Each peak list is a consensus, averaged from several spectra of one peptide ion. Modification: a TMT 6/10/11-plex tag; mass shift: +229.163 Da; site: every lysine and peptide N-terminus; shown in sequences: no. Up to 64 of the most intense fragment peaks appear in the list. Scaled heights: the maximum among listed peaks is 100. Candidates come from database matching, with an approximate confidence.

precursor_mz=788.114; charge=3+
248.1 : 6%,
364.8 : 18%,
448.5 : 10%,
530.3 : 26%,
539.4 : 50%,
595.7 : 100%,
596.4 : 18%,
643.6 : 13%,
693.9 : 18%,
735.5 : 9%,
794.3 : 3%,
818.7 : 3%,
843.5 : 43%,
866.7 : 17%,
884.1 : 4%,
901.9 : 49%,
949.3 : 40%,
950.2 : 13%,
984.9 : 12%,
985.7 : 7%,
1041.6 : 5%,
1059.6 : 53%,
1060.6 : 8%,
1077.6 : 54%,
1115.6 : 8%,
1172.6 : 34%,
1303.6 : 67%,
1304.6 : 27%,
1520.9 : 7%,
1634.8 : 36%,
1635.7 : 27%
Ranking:
  SGTLFDNIIITDDPALAK, probability 90%
Modified residues: only the fixed ones
Formula: C101[13C]8H178N22[15N]2O33
Calculated monoisotopic mass: 2361.3197 Da
Backbone bonds with an ion: 8 of 17
Source protein: Calreticulin (CRT, Q9SP22)
Position in protein: 330-347
Residues whose order the peaks leave open: S1-F5, D6-I8, T11-D12, L16-K18
Ions assigned: 595.7 is b9²⁺, 1303.6 is b10, 1077.6 is b8, 1059.6 is y8, 539.4 is b8²⁺, 901.9 is b15²⁺, 843.5 is y6, 949.3 is b16-H2O²⁺, 1634.8 is b13, 1172.6 is y9, 1635.7 is b13 iso1, 1304.6 is b10 iso1, 530.3 is y8²⁺, 693.9 is b11-H2O²⁺, 364.8 is y5²⁺, 866.7 is b14²⁺, 643.6 is y10²⁺ or b10-H2O²⁺, 984.9 is b17-H2O²⁺, 735.5 is b5, 1060.6 is y8 iso1, 1041.6 is y8-H2O

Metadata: Sample species: Zea mays. Fragmentation technique: CID. The fragment scans are low resolution (about ±0.5 m/z).